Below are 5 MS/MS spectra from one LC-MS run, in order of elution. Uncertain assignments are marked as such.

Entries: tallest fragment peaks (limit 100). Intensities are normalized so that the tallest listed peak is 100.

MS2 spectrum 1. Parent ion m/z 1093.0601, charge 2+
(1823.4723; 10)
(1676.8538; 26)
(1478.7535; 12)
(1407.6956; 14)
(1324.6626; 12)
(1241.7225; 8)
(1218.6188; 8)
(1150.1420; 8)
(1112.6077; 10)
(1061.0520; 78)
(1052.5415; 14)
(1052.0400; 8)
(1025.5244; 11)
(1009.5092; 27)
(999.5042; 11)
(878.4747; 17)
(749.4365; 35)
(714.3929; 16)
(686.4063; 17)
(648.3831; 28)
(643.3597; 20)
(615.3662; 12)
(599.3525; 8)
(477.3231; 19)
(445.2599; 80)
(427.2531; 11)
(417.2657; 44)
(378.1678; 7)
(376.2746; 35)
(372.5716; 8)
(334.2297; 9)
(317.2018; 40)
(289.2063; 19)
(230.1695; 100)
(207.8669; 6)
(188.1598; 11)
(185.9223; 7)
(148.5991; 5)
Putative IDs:
  [TMT6plex]-SQPTAM[Oxidation]NSIMETGNTK[TMT6plex] picked at isotope +1 (fairly high)
  [TMT6plex]-SQPTAMNSIM[Oxidation]ETGNTK[TMT6plex] picked at isotope +1 (very low)
Localization is not certain.
Interpreted peaks (top candidate): 230.17 intact tag, 289.21 a1, 317.20 b1, 376.27 y1, 417.27 a2, 427.25 b2-H2O, 445.26 b2, 477.32 y2, 615.37 a4, 643.36 b4, 648.38 y4, 686.41 a5, 714.39 b5, 749.44 y5, 878.47 y6, 1009.51 y7

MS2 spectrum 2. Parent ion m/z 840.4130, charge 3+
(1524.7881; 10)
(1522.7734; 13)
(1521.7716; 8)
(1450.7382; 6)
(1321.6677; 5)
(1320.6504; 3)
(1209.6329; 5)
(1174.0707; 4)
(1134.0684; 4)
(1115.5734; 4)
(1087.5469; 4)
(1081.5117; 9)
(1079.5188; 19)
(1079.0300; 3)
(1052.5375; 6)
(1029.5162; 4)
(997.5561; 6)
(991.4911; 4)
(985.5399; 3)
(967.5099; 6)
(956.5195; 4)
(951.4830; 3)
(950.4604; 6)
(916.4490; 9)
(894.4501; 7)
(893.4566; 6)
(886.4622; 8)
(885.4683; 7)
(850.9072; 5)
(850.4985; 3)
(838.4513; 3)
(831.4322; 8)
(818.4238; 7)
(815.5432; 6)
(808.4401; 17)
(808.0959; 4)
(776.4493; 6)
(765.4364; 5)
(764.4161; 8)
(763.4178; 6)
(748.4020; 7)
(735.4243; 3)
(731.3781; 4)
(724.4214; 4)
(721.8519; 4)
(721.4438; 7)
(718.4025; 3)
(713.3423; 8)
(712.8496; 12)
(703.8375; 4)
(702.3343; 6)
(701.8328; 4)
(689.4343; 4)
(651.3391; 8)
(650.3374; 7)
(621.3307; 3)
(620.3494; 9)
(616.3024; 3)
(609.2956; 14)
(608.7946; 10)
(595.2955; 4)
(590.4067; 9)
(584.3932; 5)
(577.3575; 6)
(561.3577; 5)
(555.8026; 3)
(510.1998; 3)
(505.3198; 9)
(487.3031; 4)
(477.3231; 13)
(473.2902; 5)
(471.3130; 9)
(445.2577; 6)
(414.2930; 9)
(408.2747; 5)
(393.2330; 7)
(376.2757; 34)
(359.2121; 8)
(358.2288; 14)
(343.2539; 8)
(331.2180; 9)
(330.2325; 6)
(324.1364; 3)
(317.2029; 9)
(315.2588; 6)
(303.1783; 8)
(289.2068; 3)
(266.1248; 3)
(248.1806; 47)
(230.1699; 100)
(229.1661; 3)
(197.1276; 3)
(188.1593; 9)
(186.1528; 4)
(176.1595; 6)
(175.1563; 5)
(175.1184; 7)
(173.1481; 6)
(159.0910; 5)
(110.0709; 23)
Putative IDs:
  [TMT6plex]-LAYSNDGEHWMVHQDEK[TMT6plex] picked at isotope +2 (high)
Interpreted peaks: 110.07 imm. H, 159.09 imm. W, 230.17 intact tag, 315.26 a1, 343.25 b1, 376.28 y1, 414.29 b2, 487.30 y2-H2O, 505.32 y2, 577.36 b3, 608.79 b9^2, 609.30 b9^2 M+1, 620.35 y3, 651.34 y8^2, 701.83 b10^2, 702.33 b10^2 M+1, 731.38 y4-NH3, 748.40 y4, 885.47 y5, 893.46 b6, 967.51 y6-NH3, 1079.52 b8, 1115.57 y7

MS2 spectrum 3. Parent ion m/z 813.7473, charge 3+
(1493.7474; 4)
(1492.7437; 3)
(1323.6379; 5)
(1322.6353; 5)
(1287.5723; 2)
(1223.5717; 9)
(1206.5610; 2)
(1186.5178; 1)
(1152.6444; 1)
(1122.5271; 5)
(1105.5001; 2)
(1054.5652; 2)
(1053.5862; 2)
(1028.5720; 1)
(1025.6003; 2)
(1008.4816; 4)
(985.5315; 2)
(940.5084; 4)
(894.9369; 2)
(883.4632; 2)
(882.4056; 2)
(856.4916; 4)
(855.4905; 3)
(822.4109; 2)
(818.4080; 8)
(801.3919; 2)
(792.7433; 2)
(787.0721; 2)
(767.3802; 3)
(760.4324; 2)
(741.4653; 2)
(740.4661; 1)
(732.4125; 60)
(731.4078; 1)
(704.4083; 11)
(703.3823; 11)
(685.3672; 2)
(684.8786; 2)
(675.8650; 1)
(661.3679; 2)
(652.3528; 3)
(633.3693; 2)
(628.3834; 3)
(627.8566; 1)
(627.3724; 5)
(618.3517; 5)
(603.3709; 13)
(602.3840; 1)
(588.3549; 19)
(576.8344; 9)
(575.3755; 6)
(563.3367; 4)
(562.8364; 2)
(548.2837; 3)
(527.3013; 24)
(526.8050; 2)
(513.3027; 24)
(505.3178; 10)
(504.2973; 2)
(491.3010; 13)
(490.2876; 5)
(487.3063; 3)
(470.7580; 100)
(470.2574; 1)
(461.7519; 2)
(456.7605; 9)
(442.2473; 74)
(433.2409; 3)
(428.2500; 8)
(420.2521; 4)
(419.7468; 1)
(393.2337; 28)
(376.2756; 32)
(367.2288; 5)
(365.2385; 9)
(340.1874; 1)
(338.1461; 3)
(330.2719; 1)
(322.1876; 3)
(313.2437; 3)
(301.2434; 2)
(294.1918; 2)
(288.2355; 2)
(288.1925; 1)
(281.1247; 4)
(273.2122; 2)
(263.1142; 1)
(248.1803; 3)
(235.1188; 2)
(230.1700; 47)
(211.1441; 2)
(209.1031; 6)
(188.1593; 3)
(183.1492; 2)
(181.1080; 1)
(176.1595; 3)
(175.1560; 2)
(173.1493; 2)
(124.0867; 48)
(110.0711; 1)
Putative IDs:
  [TMT6plex]-YPIEHGIITNW[Trp->Kynurenin]DDM[Oxidation]EK[TMT6plex] (fairly high)
Interpreted peaks: 110.07 imm. H, 230.17 intact tag, 340.19 PIE internal, 365.24 a1, 376.28 y1, 393.23 b1, 487.31 y2-H2O, 490.29 b2, 505.32 y2, 575.38 a3, 576.83 b8^2, 588.35 y3-CH4SO, 603.37 b3, 618.35 b9-H2O^2, 652.35 y3, 675.87 b10-NH3^2, 703.38 y4-CH4SO, 732.41 b4, 767.38 y4, 818.41 y5-CH4SO, 882.41 y5, 1008.48 y6-CH4SO, 1122.53 y7-CH4SO, 1186.52 y7, 1223.57 y8-CH4SO, 1287.57 y8

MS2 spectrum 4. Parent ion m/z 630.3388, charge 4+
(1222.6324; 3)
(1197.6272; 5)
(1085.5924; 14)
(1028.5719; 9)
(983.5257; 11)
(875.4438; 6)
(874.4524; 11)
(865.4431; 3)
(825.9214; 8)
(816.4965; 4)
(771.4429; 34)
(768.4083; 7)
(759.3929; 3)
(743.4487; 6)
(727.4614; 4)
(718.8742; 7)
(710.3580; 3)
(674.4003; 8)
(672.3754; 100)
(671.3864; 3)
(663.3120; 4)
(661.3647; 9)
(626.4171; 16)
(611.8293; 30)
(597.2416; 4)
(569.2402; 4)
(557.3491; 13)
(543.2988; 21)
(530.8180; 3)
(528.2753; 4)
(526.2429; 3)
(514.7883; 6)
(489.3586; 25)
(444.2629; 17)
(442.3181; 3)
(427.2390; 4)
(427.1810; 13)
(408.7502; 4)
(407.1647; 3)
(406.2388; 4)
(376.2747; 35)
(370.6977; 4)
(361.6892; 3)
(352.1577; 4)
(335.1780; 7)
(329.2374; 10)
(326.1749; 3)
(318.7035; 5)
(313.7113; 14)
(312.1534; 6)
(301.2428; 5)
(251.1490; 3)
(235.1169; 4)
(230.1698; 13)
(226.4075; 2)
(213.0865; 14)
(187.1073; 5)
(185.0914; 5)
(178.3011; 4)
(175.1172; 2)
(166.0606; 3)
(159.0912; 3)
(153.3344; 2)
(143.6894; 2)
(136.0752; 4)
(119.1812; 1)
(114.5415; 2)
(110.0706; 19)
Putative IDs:
  [TMT6plex]-VDIDVPDVDVHGPDW[Trp->Kynurenin]HLK[TMT6plex] (fairly high)
Interpreted peaks: 110.07 imm. H, 159.09 imm. W, 185.09 PD-CO internal, 213.09 PD internal, 230.17 intact tag, 251.15 HL internal, 301.24 a1, 312.15 DVP internal, 313.71 y3^2, 329.24 b1, 352.16 DVH internal, 376.27 y1, 407.16 HGPD internal, 408.75 y4^2, 427.18 DVPD internal, 444.26 b2, 489.36 y2, 514.79 y6^2, 543.30 y7^2, 557.35 b3, 611.83 y8^2, 626.42 y3, 661.36 y9^2, 663.31 PDVDVH internal, 672.38 b4, 710.36 y10-NH3^2, 718.87 y10^2, 743.45 a5, 768.41 y11^2, 771.44 b5, 816.50 y4, 825.92 y12^2, 865.44 y13-H2O^2, 874.45 y13^2, 983.53 b7, 1028.57 y6, 1085.59 y7, 1197.63 b9

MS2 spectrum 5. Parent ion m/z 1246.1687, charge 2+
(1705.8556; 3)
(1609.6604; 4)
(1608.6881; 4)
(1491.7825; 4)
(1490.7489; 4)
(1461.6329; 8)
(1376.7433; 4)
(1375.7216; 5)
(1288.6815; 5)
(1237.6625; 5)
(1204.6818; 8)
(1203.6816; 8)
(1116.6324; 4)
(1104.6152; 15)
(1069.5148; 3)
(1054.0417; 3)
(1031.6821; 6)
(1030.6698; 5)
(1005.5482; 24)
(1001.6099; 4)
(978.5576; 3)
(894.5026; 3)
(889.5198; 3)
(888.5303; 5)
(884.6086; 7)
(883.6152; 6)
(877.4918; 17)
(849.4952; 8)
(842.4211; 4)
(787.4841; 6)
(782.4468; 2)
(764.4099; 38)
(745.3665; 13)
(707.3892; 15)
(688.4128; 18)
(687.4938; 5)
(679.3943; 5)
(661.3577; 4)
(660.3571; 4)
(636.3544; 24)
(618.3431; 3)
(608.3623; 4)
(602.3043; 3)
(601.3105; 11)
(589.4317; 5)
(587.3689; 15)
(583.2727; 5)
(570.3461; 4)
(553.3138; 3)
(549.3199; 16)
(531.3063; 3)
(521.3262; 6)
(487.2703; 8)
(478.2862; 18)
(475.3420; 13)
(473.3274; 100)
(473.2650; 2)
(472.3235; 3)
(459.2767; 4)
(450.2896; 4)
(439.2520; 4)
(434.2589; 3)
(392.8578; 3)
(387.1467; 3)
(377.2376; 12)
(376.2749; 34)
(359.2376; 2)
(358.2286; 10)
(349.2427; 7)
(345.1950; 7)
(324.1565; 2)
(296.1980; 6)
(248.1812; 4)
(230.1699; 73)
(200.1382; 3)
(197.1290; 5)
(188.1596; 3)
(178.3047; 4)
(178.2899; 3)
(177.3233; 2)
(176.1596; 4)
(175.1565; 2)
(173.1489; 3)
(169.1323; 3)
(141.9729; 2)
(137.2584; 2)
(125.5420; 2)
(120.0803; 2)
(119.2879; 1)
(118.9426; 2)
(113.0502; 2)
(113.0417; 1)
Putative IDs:
  [TMT6plex]-QENSGPPENYDFPVVIVK[TMT6plex] picked at isotope +1 (low)
  [TMT6plex]-QENSGPPEN[Deamidated]YDFPVVIVK[TMT6plex] (very low)
The extra dalton could be deamidation or an isotope peak.
Interpreted peaks (top candidate): 120.08 imm. F, 230.17 intact tag, 358.23 b1, 376.27 y1, 459.28 a2, 475.34 y2, 487.27 b2, 601.31 b3, 687.49 y4, 745.37 b5, 842.42 b6, 883.62 y6

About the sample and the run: Species listed for the study: Homo sapiens and Mus musculus. Conditions of this sample: method: TMT isobaric labelling, high pH reversed-phase fractionation, nanoLC-MS/MS DDA; fraction: fraction 11. enzyme=trypsin. Peptide fragmentation: HCD.